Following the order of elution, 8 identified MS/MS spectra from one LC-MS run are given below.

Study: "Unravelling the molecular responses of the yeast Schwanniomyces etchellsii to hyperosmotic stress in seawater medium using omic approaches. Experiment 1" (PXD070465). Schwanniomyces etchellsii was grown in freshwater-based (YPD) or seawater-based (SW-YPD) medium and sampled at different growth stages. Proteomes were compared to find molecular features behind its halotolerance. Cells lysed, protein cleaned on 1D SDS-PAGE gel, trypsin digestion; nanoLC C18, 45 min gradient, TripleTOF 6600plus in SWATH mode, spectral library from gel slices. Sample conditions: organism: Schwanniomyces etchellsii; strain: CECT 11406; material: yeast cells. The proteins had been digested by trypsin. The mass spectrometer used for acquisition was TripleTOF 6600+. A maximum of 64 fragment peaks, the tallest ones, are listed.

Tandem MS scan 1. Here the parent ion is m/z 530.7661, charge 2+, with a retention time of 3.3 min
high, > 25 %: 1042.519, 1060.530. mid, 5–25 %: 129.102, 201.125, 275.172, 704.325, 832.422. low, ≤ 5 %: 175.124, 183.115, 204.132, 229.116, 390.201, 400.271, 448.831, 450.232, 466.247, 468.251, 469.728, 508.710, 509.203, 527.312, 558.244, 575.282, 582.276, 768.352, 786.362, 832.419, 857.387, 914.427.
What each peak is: 129.102 [y1-18], 201.125 [a2], 204.132 [y2], 229.116 [b2], 275.172 [y3], 390.201 [y4], 466.247 [y9^2], 468.251 [b4-18], 558.244 [y6-17], 575.282 [y6], 704.325 [y7], 768.352 [b7-18], 786.362 [b7], 832.419 [y8], 857.387 [b8], 914.427 [b9], 1060.530 [parent]
Putative IDs:
1. EVKENADAGK (near certain)
Calculated mass: 1059.5197 Da; Precursor error: -1.9 ppm; Explained intensity: 60%; Backbone bonds with an ion: 8 of 9; Measured neutral mass: 1059.518 Da

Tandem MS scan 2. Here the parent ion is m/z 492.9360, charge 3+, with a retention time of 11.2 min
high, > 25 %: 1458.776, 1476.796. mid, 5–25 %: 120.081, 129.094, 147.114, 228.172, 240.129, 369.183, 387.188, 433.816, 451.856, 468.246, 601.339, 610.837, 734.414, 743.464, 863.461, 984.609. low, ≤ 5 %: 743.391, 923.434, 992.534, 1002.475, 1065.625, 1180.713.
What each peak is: 120.081 [immonium F], 147.114 [y1], 369.183 [b3-18], 387.188 [b3], 468.246 [b4-18], 601.339 [y10-18^2], 734.414 [y6], 743.391 [b6], 863.461 [y7], 1002.475 [b8-17], 1476.796 [parent]
Putative IDs:
1. EKEVKEFEPLTK (very likely)
Calculated mass: 1475.7872 Da; Precursor error: -0.7 ppm; Explained intensity: 36%; Backbone bonds with an ion: 4 of 11; Measured neutral mass: 1475.786 Da

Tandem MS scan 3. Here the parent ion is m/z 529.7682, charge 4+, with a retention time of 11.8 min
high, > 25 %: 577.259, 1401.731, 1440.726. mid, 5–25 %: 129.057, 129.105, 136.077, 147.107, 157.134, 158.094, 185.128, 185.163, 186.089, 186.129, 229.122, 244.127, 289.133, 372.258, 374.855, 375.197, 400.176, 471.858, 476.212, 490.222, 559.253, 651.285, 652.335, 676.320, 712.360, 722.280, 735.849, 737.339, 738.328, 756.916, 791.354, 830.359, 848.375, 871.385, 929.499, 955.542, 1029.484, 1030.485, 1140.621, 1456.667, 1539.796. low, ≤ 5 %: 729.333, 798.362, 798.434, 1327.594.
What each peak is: 158.094 [a2], 186.089 [b2], 244.127 [int(KD)], 289.133 [y5^2], 375.197 [y3], 490.222 [y4], 559.253 [y5-18], 577.259 [y5], 676.320 [y6], 712.360 [b13-17^2], 791.354 [y7], 798.362 [b7-17], 830.359 [y8-18], 848.375 [y8], 1140.621 [b10], 1440.726 [b13], 1539.796 [b14]
Putative IDs:
1. NAEKKDEIIVQGDVSDEAR (very likely)
Calculated mass: 2115.0444 Da; Precursor error: -0.3 ppm; Explained intensity: 50%; Backbone bonds with an ion: 8 of 18; Measured neutral mass: 2115.044 Da

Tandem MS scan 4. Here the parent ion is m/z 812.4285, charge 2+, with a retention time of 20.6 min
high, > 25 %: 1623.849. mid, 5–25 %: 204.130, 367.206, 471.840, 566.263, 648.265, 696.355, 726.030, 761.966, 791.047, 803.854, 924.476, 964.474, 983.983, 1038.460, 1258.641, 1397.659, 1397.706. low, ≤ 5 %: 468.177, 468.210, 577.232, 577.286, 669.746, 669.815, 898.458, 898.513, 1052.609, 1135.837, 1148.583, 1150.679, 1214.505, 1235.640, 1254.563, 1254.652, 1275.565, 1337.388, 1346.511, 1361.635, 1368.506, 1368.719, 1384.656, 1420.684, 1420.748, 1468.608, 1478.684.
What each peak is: 696.355 [y6], 924.476 [y8], 1397.659 [y12], 1420.748 [b12], 1623.849 [parent]
Putative IDs:
1. ILDETKLDLSEYGK (very likely)
Calculated mass: 1622.8403 Da; Precursor error: +1.3 ppm; Explained intensity: 45%; Backbone bonds with an ion: 4 of 13; Measured neutral mass: 1622.842 Da

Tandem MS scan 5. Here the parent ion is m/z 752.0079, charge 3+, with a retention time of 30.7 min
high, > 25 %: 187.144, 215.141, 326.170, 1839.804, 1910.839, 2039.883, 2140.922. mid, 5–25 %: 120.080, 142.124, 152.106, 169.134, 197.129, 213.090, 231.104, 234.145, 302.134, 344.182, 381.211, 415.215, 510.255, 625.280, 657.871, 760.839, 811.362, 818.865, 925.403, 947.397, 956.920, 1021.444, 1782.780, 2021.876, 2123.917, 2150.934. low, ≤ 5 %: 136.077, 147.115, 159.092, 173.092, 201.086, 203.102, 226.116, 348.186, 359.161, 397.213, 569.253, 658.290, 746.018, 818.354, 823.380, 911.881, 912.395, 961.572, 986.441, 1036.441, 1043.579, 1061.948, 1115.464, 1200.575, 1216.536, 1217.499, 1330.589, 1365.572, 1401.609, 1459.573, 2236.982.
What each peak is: 120.080 [immonium F], 136.077 [immonium Y], 147.115 [y1], 159.092 [immonium W], 173.092 [int(EA-28)], 187.144 [a2], 197.129 [b2-18], 201.086 [int(EA)], 215.141 [b2], 234.145 [y2], 302.134 [int(TEA)], 326.170 [b3-18], 344.182 [b3], 381.211 [y3], 397.213 [b4-18], 415.215 [b4], 510.255 [y4], 625.280 [y5], 746.018 [parent-18^3], 760.839 [y11^2], 811.362 [y6], 818.354 [y12^2], 911.881 [y14-17^2], 925.403 [y7], 947.397 [y15-17^2], 1036.441 [y8-18], 1061.948 [y17-18^2], 1200.575 [b10], 1217.499 [y9], 1782.780 [y13], 1839.804 [y14], 1910.839 [y15], 2021.876 [y16-18], 2039.883 [y16], 2123.917 [y17-17], 2140.922 [y17]
Putative IDs:
1. LTEAGFDRFYENWDEFSK (near certain)
Calculated mass: 2253.0015 Da; Precursor error: +0.2 ppm; Explained intensity: 78%; Backbone bonds with an ion: 16 of 17; Measured neutral mass: 2253.002 Da

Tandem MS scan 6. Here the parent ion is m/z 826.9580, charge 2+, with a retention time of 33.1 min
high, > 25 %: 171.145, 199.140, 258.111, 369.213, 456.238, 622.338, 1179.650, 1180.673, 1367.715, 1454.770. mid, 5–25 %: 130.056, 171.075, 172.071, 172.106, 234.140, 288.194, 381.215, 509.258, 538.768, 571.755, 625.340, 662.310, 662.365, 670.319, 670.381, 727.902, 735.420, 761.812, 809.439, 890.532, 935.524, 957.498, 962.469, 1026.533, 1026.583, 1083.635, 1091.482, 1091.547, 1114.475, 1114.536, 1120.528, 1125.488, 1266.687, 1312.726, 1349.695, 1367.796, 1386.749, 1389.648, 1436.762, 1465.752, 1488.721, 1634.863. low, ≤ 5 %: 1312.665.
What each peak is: 171.145 [a2], 199.140 [b2], 234.140 [y2], 369.213 [b4-18], 456.238 [b5-18], 509.258 [y5], 622.338 [y6], 625.340 [y12-17^2], 727.902 [y14^2], 735.420 [y7], 935.524 [y9], 1179.650 [y11], 1266.687 [y12], 1367.715 [y13], 1436.762 [y14-18], 1454.770 [y14]
Putative IDs:
1. VVSTSPFSLLISSTSK (near certain)
Calculated mass: 1651.9033 Da; Precursor error: -1.1 ppm; Explained intensity: 54%; Backbone bonds with an ion: 9 of 15; Measured neutral mass: 1651.901 Da

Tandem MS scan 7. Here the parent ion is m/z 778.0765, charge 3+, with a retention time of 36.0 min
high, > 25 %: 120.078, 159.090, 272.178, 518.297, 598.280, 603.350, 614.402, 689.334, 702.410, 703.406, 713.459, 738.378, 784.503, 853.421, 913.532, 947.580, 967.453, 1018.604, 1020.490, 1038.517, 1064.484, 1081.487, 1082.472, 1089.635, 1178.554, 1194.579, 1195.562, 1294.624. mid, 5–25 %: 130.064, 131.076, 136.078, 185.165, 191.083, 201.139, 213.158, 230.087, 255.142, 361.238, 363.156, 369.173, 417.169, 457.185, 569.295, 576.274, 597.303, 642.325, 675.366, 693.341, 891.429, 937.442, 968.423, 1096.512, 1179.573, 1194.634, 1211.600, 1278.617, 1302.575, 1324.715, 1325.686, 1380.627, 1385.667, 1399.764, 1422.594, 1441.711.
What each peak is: 136.078 [immonium Y], 159.090 [immonium W], 614.402 [y6], 693.341 [b13^2], 713.459 [y7], 784.503 [y8], 947.580 [y9], 1018.604 [y10], 1089.635 [y11], 1385.667 [b13]
Putative IDs:
1. YGINHGLTNWSAAYAVGLLVGR (very likely)
Calculated mass: 2331.2124 Da; Precursor error: -2.0 ppm; Explained intensity: 20%; Backbone bonds with an ion: 6 of 21; Measured neutral mass: 2331.208 Da
Probable second peptide in the scan: WETTPYLFVLNNDGYTIER, charge 3, m/z 777.72; its peaks: 518.297 [y4], 738.378 [y6], 891.429 [b7], 967.453 [y8], 1081.487 [y9], 1194.579 [y10]

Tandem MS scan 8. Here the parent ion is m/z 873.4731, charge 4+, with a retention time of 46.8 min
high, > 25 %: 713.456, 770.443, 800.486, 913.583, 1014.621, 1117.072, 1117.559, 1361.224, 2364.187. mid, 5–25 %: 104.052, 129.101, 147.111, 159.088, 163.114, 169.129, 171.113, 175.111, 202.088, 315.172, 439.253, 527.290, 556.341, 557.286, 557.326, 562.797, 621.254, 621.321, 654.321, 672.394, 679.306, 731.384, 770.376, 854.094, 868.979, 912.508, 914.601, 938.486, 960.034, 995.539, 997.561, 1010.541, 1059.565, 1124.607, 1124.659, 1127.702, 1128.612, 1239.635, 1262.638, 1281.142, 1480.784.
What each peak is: 104.052 [immonium M], 129.101 [y1-18], 147.111 [y1], 315.172 [b3], 439.253 [int(PEVL)], 556.341 [b5], 562.797 [b10^2], 713.456 [y6], 770.443 [b7], 800.486 [y7], 868.979 [parent-18^4], 912.508 [y16^2], 913.583 [y8], 938.486 [b17^2], 960.034 [y17-18^2], 995.539 [b9], 1014.621 [y9], 1059.565 [b19^2], 1117.072 [b20^2], 1124.607 [b10], 1127.702 [y10], 1281.142 [b23-17^2], 1361.224 [y24^2], 2364.187 [b21]
Putative IDs:
1. SNLLKDVPQELSTELHAIEDMLTLSPEVLKK (near certain)
Calculated mass: 3489.8640 Da; Precursor error: -0.2 ppm; Explained intensity: 68%; Backbone bonds with an ion: 15 of 30; Measured neutral mass: 3489.863 Da